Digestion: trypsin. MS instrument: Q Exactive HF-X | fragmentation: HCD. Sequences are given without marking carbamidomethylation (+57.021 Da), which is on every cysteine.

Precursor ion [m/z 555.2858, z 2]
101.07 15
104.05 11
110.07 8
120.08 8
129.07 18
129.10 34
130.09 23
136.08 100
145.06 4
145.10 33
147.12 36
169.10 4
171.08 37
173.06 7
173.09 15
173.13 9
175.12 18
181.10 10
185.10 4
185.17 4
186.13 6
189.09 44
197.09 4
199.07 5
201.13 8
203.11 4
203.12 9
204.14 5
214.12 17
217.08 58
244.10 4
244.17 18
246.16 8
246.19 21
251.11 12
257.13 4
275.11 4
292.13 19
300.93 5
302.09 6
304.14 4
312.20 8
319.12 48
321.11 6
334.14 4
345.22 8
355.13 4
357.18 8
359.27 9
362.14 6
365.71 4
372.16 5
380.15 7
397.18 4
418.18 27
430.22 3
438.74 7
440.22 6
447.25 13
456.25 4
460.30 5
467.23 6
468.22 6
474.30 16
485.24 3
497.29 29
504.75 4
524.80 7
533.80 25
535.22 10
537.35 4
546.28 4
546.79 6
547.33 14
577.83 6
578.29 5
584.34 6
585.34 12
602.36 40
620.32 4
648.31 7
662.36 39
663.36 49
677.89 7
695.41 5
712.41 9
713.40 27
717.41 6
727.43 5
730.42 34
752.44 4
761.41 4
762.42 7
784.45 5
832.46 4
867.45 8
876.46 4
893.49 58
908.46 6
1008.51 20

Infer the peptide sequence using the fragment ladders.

The precursor appears at m/z 555.2858 with charge 2+; its neutral mass is 1108.557 Da.

Starting from water plus a proton (19.018), the y series reads from the C-terminus:
y1 147.12: +128.10 = K
y2 246.19: +99.07 = V
y3 359.27: +113.08 = L/I
y4 474.30: +115.03 = D
y5 602.36: +128.06 = Q
y6 730.42: +128.06 = Q
y7 893.49: +163.07 = Y
y8 1008.51: +115.02 = D
MH+ minus the last y ion: 101.05 = T

b series, read from the N-terminus, beginning at a proton (1.007):
b2 217.08: +216.07 = a gap, perhaps D + T, or E + S
b3 380.15: +163.07 = Y

The peptide assignment is TDYQQDIVK, for which the calculated mass is 1108.540 Da. These steps cannot tell L from I.

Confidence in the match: almost certain
Fragment annotation: 101.07 [immonium Q], 129.10 [y1-H2O], 130.09 [y1-NH3], 136.08 [immonium Y], 147.12 [y1], 189.09 [a2], 199.07 [b2-H2O], 217.08 [b2], 244.10 [int(QD)], 246.19 [y2], 257.13 [int(QQ)], 292.13 [int(YQ)], 357.18 [int(QDI)], 359.27 [y3], 362.14 [b3-H2O], 365.71 [y6++], 372.16 [int(QQD)], 380.15 [b3], 438.74 [y7-NH3++], 447.25 [y7++], 456.25 [int(QDIV)], 474.30 [y4], 485.24 [int(QQDI)], 535.22 [int(DYQQ)], 546.28 [parent-H2O++], 584.34 [y5-H2O], 585.34 [y5-NH3], 602.36 [y5], 712.41 [y6-H2O], 713.40 [y6-NH3], 730.42 [y6], 876.46 [y7-NH3], 893.49 [y7], 1008.51 [y8]